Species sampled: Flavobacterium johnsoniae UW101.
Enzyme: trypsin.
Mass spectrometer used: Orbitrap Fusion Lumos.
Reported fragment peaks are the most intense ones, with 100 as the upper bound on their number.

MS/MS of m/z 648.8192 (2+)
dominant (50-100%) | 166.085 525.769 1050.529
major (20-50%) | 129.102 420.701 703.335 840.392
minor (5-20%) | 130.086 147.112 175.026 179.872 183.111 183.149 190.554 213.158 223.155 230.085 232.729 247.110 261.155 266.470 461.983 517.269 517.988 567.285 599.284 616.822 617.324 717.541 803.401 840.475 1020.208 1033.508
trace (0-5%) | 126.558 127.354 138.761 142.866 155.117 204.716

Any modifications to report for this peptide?
Yes, specifically oxidation on M2.

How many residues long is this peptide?
12 amino acid residues.

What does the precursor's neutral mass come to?
A neutral mass of 1295.624 Da follows from (m/z − 1.00728) × 2.

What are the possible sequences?
VM[+15.9949]PLHGEGAQNK (prob. 99%)

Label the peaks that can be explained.
147.112 (y1) | 261.155 (y2) | 517.269 (y5) | 703.335 (y7) | 840.392 (y8) | 420.701 (y8++) | 1050.529 (y10) | 525.769 (y10++) | 599.284 (y11++) | 247.110 (b2) | 129.102 (y1-H2O) | 130.086 (y1-NH3) | 1033.508 (y10-NH3) | 567.285 (y11-CH4SO++) | 183.111 (b2-CH4SO) | 616.822 (precursor-CH4SO++) | 617.324 (precursor-CH4SO++ isotope)

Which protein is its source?
Glycosidase (Fjoh_0171, A5FNK7), residues 318 to 329.

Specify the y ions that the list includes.
y1, y2, y5, y7, y8, y10 and y11.

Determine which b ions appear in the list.
b2.